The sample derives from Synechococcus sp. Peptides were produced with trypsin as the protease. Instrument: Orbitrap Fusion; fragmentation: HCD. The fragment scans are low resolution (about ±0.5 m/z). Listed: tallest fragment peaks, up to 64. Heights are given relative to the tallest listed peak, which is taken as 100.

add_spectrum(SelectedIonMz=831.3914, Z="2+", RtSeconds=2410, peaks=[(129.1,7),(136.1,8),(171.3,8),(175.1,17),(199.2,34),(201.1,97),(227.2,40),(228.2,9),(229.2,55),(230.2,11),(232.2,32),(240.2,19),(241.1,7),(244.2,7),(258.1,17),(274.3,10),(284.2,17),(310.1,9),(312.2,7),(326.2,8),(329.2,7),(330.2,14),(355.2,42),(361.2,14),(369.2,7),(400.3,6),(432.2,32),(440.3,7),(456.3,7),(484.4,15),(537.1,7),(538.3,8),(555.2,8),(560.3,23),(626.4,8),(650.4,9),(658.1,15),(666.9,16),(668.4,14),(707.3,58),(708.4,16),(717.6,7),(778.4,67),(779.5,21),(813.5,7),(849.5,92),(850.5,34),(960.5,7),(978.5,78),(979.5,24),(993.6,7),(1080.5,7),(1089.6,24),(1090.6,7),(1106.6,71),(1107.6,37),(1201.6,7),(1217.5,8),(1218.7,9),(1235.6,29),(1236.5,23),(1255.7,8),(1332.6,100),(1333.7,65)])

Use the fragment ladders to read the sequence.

For precursor m/z 831.3914 and charge 2+: neutral mass 1660.768 Da.

Stepping through the y ions from the C-terminus, beginning from water plus a proton (19.018):
y1 175.1: +156.1 = R
y2 232.2: +57.1 = G
y3 361.2: +129.0 = E
y4 432.2: +71.0 = A
y5 560.3: +128.1 = K/Q
y6 707.3: +147.0 = F
y7 778.4: +71.1 = A
y8 849.5: +71.1 = A
y9 978.5: +129.0 = E
y10 1106.6: +128.1 = K/Q
y11 1235.6: +129.0 = E
y12 1332.6: +97.0 = P
How far from the last y ion to MH+? 329.2 = a gap that this step does not resolve

b ions: N-terminus first, starting mass one proton (1.007):
b2 229.2: +228.2 = maybe D + L/I, or E + V, or M + P, or N + N; order not shown
b3 330.2: +101.0 = T
b 813.5: +483.3 = a gap that this step does not resolve

Result: [228.2]TPE(K/Q)EAAF(K/Q)AEGR, incomplete where a mass is shown.

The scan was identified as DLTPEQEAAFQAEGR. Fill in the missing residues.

DL accounts for the 228.2 gap (calc. 228.111).
Calculated mass 1660.769 Da; observed 1660.768 Da.

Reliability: 99%
Fragment annotation: 175.1 = y1+; 201.1 = a2+; 229.2 = b2+; 232.2 = y2+; 312.2 = b3-H2O+; 330.2 = b3+; 361.2 = y3+; 432.2 = y4+; 538.3 = b5-H2O+; 560.3 = y5+; 666.9 = y12++; 707.3 = y6+; 708.4 = y6+ iso1; 778.4 = y7+; 779.5 = y7+ iso1; 813.5 = b7+; 849.5 = y8+; 850.5 = y8+ iso1; 960.5 = y9-H2O+; 978.5 = y9+; 979.5 = y9+ iso1; 1089.6 = y10-NH3+; 1090.6 = y10-NH3+ iso1; 1106.6 = y10+; 1107.6 = y10+ iso1; 1217.5 = y11-H2O+; 1235.6 = y11+; 1236.5 = y11+ iso1; 1332.6 = y12+; 1333.7 = y12+ iso1